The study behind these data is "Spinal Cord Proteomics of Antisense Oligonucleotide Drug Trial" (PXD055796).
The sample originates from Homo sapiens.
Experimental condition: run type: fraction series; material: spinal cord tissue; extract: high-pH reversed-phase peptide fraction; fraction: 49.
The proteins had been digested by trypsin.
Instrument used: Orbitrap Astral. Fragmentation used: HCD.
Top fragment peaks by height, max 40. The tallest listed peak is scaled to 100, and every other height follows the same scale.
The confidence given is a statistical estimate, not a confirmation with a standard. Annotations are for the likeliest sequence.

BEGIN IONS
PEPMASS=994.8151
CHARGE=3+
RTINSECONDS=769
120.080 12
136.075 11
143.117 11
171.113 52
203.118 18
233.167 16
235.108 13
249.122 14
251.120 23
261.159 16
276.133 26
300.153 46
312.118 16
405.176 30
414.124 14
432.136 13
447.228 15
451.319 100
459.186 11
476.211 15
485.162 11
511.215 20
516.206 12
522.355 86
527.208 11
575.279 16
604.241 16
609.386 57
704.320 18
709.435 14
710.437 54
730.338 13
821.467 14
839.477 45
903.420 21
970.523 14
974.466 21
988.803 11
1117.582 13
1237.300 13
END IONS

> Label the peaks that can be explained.
451.319 y1
522.355 y2
609.386 y3
710.437 y4
171.113 b2
300.153 b3
839.477 y5
405.176 internal-EFQ
276.133 internal-FQ
974.466 b9
903.420 b8
704.320 b6
261.159 internal-LF
575.279 b5
476.211 internal-FQEA
447.228 b4
970.523 y6
821.467 y5-H2O
235.108 internal-AY
432.136 internal-DDNS
1117.582 y7
120.080 F immonium
988.803 precursor-H2O 3+
136.075 Y immonium
143.117 a2

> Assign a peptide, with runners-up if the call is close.
AVEFQEAQAYADDNSLLFMETSAK[+304.2071] [0.99]

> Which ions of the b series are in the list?
b2, b3, b4, b5, b6, b8 and b9.

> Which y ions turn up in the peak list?
y1, y2, y3, y4, y5, y6 and y7.

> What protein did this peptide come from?
Ras-related protein Rab-5C (RAB5C, P51148), residues 143 to 166.

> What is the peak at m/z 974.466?
m/z 974.466 is identified as b9, representing the first 9 residues (AVEFQEAQA), charge 1+.